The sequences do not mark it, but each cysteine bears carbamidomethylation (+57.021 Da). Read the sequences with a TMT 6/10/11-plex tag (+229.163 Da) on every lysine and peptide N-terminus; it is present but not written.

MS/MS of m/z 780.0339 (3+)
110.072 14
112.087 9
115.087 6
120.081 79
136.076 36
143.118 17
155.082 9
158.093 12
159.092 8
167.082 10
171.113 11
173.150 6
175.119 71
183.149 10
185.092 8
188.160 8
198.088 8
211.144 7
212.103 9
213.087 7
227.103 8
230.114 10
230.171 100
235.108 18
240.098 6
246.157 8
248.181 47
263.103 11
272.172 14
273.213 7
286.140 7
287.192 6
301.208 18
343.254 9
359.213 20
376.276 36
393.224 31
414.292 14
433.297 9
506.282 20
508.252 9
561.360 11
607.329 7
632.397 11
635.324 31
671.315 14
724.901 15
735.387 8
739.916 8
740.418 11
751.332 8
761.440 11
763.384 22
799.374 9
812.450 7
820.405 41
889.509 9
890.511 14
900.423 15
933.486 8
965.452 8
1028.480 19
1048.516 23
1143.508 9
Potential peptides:
1) EFEQGLDFDGATQYDFAR (almost certain)
Modified residues: only the fixed ones
Calculated mass: 2337.0752 Da
Explained intensity: 65%
Bonds covered: 16 of 17
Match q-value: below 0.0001
Source protein: Twitching motility protein (Synpcc7942_2349, Q31KP0)
Position in protein: 108-125
Stretches of unproven order: G10-A11
Labelled peaks: 112.087 = imm(R-NH3), 120.081 = imm(F), 136.076 = imm(Y), 143.118 = int(GL-CO), 158.093 = y1-NH3, 171.113 = int(GL), 175.119 = y1, 212.103 = int(TQ-H2O), 230.114 = int(TQ), 230.171 = tag ion, 235.108 = int(DF-CO), 246.157 = y2, 263.103 = int(DF), 286.140 = int(GLD), 359.213 = b1, 393.224 = y3, 506.282 = b2, 508.252 = y4, 607.329 = a3, 635.324 = b3, 671.315 = y5, 735.387 = a4, 751.332 = y13-NH3++, 763.384 = b4, 799.374 = y6, 820.405 = b5, 900.423 = y7, 933.486 = b6, 1028.480 = y9, 1048.516 = b7, 1143.508 = y10

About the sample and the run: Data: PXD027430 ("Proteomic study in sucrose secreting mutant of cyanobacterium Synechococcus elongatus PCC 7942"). This sample is of Synechococcus elongatus PCC 7942 = FACHB-805 origin. Recorded for this sample: strain: PCC 7942. Cleavage enzyme: trypsin. Mass spectrometer used: Q Exactive HF.